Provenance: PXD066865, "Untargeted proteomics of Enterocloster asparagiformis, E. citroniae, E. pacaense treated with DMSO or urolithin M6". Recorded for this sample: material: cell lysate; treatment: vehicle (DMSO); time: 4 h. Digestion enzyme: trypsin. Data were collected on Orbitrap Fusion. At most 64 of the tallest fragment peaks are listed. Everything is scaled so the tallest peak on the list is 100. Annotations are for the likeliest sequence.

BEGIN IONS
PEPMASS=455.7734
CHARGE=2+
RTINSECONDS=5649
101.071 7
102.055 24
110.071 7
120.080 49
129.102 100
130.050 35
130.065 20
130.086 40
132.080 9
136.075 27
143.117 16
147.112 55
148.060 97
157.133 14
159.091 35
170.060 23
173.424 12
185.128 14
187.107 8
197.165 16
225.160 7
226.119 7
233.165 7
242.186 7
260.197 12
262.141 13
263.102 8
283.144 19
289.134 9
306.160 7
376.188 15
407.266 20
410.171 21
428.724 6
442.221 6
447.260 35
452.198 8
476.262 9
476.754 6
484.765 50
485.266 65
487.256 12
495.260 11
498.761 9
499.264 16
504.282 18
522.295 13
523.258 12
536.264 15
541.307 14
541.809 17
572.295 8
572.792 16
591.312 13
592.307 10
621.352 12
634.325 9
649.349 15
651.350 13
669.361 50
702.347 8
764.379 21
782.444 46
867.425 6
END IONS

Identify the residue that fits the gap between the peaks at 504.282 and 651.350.
The match is phenylalanine (F): gap 147.068, residue mass 147.068.

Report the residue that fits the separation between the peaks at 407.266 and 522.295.
Gap: 115.029 | Match: aspartate (D) | Residue mass: 115.027

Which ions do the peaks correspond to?
| m/z | ion |
|---|---|
| 147.112 | y1 +K |
| 260.197 | y2 +I |
| 407.266 | y3 +F |
| 522.295 | y4 +D |
| 669.361 | y5 +F |
| 782.444 | y6 +L |
| 242.186 | b2 +KL |
| 504.282 | b4 +FD |
| 651.350 | b5 +F |
| 129.102 | y1-H2O |
| 130.086 | y1-NH3 |
| 225.160 | b2-NH3 |
| 487.256 | b4-NH3 |
| 634.325 | b5-NH3 |
| 447.260 | precursor-NH3^2 |
| 376.188 | LFD internal |
| 410.171 | FDF internal |
| 523.258 | LFDF internal |
| 120.080 | Imm-F |

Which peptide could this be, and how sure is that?
1. KLFDFIK [secure, 99%]

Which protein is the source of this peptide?
Galactose-1-phosphate uridylyltransferase (galT, A0A3E2VDD0, Enterocloster citroniae), residues 240 to 246 (not unique: other genes encoding it, 2).

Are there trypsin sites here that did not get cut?
1 left uncut: after K1.

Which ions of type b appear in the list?
b2, b4 and b5.

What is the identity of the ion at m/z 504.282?
The peak at m/z 504.282 belongs to b4, i.e. the first 4 residues (KLFD), charge 1+.